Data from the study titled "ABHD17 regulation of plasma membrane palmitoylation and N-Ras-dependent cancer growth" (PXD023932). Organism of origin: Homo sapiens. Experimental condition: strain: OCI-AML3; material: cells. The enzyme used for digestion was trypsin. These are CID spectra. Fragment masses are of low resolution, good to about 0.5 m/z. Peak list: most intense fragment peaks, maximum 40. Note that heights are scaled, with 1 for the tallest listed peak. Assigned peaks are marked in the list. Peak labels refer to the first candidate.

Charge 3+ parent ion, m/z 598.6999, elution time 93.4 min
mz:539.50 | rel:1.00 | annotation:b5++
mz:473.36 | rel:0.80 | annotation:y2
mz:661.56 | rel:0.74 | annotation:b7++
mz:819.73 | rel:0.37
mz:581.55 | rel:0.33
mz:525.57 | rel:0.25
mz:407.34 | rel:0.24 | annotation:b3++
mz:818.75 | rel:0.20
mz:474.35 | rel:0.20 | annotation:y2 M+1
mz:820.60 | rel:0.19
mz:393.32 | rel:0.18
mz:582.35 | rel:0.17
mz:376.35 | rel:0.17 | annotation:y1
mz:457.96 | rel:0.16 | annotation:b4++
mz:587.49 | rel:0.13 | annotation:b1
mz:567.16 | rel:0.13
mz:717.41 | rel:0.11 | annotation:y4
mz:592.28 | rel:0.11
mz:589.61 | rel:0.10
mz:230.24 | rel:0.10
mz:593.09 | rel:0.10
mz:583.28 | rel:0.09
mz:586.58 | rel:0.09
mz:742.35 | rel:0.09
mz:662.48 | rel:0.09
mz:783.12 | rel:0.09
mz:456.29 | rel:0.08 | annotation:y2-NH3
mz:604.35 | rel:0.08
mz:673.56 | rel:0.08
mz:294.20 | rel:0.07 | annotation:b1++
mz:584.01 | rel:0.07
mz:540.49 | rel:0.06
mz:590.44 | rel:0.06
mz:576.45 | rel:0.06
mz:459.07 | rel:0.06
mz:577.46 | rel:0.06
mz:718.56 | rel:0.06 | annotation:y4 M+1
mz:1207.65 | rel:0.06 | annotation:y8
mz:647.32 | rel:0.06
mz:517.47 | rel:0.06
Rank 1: [+229.1629]-K[+229.1629]PETYLMPK[+229.1629]
Probability: 0.99
Molecular formula: C75[13C]12H143N14[15N]3O20S; Precursor error: +2.7 ppm; Explained intensity: 53%; Backbone bonds with an ion: 6 of 8; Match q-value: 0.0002; Measured neutral mass: 1793.078 Da